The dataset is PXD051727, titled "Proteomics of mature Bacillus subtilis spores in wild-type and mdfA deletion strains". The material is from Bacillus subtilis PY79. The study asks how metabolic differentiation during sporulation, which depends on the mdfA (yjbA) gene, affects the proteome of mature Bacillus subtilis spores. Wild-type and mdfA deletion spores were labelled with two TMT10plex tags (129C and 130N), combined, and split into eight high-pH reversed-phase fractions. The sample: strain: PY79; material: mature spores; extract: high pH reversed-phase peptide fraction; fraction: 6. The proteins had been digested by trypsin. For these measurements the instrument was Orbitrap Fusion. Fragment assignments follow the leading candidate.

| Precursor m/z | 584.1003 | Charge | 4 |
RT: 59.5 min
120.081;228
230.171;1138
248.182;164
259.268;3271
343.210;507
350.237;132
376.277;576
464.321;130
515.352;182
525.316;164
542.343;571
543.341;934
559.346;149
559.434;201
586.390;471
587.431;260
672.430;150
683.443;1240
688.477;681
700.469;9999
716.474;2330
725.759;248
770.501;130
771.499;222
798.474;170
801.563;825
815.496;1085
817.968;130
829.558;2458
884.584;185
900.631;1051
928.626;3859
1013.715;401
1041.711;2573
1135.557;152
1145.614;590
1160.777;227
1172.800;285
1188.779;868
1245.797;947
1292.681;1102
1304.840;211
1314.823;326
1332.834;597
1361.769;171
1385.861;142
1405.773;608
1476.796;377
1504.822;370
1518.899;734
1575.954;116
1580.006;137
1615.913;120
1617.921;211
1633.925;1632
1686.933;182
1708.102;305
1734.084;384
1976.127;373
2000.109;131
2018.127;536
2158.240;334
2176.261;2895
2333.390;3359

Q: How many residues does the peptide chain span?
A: A total of 15 residues.

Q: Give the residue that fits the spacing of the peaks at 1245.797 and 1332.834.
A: Difference 87.037, in line with serine (S) (residue mass 87.032).

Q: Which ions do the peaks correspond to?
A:
- 120.081: immonium F
- 230.171: tag ion
- 376.277: y1
- 515.352: y2-NH3
- 559.434: a1
- 586.390: y3-NH3
- 587.431: b1
- 683.443: y4-NH3
- 688.477: a2
- 700.469: y4
- 716.474: b2
- 798.474: y5-NH3
- 801.563: a3
- 815.496: y5
- 829.558: b3
- 900.631: a4
- 928.626: b4
- 1013.715: a5
- 1041.711: b5
- 1145.614: y9
- 1160.777: a6
- 1188.779: b6
- 1245.797: b7
- 1292.681: y10
- 1304.840: a8
- 1314.823: b8-H2O
- 1332.834: b8
- 1385.861: b9-H2O
- 1405.773: y11
- 1518.899: b10
- 1615.913: b11-H2O
- 1617.921: y13
- 1633.925: b11
- 2333.390: precursor

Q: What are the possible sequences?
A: [+229.1629]-K[+229.1629]EIVIFGSADDPARK[+229.1629]
Estimated confidence: 0.99

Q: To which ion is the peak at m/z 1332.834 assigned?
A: The m/z 1332.834 peak is b8, meaning the first 8 residues (KEIVIFGS), charge 1+.

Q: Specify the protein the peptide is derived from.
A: Uncharacterized protein YyaL (yyaL, P37512), residues 604 to 618.

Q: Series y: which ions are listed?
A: y1, y4, y5, y9, y10, y11 and y13.